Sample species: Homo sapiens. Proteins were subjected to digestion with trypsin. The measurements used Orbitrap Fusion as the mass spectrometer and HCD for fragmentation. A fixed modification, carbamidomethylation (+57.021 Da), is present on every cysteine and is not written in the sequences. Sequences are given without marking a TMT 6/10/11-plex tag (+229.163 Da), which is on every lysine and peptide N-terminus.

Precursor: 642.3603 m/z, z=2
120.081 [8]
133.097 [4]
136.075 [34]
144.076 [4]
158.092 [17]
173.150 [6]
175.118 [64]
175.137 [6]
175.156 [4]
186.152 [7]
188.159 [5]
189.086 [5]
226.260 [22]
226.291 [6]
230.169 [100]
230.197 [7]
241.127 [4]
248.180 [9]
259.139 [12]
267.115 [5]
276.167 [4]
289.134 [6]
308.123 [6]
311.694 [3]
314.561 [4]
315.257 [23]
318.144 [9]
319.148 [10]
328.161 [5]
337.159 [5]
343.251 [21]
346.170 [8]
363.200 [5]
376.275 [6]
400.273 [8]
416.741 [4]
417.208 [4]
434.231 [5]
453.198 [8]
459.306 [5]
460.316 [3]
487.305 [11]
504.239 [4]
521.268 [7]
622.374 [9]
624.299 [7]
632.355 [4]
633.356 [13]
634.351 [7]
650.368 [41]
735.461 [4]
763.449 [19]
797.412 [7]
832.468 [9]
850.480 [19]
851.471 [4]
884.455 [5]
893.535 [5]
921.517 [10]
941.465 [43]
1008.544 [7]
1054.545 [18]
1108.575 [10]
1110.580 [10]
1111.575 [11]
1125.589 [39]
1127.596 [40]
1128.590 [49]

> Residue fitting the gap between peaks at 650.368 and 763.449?
The gap equals 113.081 and corresponds to leucine or isoleucine (L/I), which has a residue mass of 113.084.

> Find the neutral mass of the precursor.
The neutral mass is 1282.706 Da, from (m/z − 1.00728) × 2.

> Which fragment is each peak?
- y1, 175.12
- y2, 276.17
- y3, 363.20
- y4, 434.23
- y5, 521.27
- y6, 634.35
- y7, 797.41
- y8, 884.46
- y9, 941.47
- b1, 343.25
- b2, 400.27
- b3, 487.31
- b4, 650.37
- b5, 763.45
- b6, 850.48
- b7, 921.52
- b8, 1008.54
- y1-NH3, 158.09
- y2-NH3, 259.14
- y3-NH3, 346.17
- y4-NH3, 417.21
- y5-NH3, 504.24
- b4-H2O, 632.36
- b6-H2O, 832.47
- a1, 315.26
- a3, 459.31
- a4, 622.37
- a5, 735.46
- precursor-H2O++, 633.36
- int ST, 189.09
- int GSY, 308.12
- imm(Y), 136.08
- whole tag, 230.17

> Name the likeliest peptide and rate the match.
  IGSYLSASTR | 0.99